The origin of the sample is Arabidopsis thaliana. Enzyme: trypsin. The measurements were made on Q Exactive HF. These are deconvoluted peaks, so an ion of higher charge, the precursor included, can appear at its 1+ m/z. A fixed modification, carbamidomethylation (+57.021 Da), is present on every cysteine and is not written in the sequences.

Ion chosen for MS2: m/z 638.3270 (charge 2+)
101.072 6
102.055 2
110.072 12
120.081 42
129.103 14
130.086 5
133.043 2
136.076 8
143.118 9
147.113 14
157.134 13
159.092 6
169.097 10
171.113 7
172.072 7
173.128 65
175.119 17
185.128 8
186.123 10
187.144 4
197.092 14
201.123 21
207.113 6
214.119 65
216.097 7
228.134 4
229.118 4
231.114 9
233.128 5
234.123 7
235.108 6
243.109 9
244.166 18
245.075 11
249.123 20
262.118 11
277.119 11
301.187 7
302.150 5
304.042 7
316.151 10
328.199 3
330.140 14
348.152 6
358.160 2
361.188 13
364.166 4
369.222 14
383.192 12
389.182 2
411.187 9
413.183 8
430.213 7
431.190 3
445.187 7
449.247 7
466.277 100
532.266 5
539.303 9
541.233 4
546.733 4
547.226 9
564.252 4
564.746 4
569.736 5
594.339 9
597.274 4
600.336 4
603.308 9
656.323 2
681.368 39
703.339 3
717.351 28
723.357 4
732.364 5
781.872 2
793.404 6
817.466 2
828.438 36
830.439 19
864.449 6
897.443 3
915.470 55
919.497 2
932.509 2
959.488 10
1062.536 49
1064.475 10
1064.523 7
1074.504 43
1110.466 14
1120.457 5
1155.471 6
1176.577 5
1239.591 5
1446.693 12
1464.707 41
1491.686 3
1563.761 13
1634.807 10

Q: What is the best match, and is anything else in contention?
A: {"VNFSFSQPPPR": 0.99}

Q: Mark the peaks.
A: {"101.072": "Imm-Q", "120.081": "Imm-F", "175.119": "y1", "186.123": "a2", "197.092": "b2-NH3", "214.119": "b2", "361.188": "b3", "369.222": "y3", "430.213": "b4-H2O", "431.190": "b4-NH3", "449.247": "y4-NH3", "466.277": "y4", "594.339": "y5", "681.368": "y6", "828.438": "y7", "915.470": "y8", "1062.536": "y9", "1176.577": "y10"}

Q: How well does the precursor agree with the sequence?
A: The error is -1.0 ppm relative to the theoretical m/z of 638.3277.

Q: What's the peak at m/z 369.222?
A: That peak, m/z 369.222, is y3: the last 3 residues (PPR), charge 1+.

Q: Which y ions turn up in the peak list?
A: y1, y3, y4, y5, y6, y7, y8, y9 and y10.

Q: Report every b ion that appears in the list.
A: b2 and b3.